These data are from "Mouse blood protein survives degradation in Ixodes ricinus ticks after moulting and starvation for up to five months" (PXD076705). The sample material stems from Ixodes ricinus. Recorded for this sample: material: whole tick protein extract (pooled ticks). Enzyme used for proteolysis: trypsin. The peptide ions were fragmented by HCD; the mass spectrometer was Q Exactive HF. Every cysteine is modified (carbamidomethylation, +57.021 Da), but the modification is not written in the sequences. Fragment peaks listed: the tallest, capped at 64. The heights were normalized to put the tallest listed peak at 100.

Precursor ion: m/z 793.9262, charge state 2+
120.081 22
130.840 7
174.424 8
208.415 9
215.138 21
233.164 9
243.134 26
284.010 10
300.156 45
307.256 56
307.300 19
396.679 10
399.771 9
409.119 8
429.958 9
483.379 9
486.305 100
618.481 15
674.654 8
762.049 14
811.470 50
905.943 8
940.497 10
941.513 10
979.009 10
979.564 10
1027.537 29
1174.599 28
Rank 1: IEGLFSEPLDPLTR (confidence 99%)
Elemental formula: C72H115N17O23
Explained intensity: 58%
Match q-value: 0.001
Protein: Putative blood meal-induced serine protease inhibitor (A0A147BWE2)
Protein positions: 165-178
Taxon: Ixodes ricinus
Precursor neutral mass: 1585.838 Da
Stretches of unproven order: I1-E2, P8-D10, P11-R14
Peaks accounted for: 486.305 y4, 811.470 y7, 940.497 y8, 1027.537 y9, 1174.599 y10, 243.134 b2, 300.156 b3, 215.138 a2, 120.081 immonium F